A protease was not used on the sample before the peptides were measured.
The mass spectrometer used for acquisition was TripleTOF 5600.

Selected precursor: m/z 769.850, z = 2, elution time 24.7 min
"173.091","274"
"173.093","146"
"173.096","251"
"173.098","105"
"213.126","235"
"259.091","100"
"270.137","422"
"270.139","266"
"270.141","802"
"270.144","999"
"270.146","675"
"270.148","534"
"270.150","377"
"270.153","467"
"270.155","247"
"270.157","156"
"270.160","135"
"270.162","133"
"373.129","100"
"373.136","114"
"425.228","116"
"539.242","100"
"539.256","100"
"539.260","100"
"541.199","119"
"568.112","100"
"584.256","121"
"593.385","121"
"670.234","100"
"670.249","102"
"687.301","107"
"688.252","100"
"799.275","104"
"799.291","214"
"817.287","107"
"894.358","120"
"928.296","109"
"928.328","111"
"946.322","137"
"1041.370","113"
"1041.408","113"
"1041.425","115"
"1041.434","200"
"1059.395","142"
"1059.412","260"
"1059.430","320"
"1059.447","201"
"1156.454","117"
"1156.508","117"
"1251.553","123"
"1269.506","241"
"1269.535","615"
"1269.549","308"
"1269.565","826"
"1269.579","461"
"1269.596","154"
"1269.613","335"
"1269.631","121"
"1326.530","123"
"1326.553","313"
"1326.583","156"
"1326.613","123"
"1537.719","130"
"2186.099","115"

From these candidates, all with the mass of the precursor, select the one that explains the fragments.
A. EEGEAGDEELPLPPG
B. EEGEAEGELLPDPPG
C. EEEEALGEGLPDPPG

EEGEAGDEELPLPPG, labeled A. Matching b and y ions: 9 for A, 4 for B and 4 for C.

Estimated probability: 99%
Fragment ions: y(2) = 173.093; b(2) = 259.091; y(3) = 270.144; b(7)-H2O = 670.234; b(7) = 688.252; b(8)-H2O = 799.275; b(8) = 817.287; b(9)-H2O = 928.328; b(9) = 946.322; b(10)-H2O = 1041.408; b(10) = 1059.412; b(11) = 1156.454; b(12)-H2O = 1251.553; b(12) = 1269.549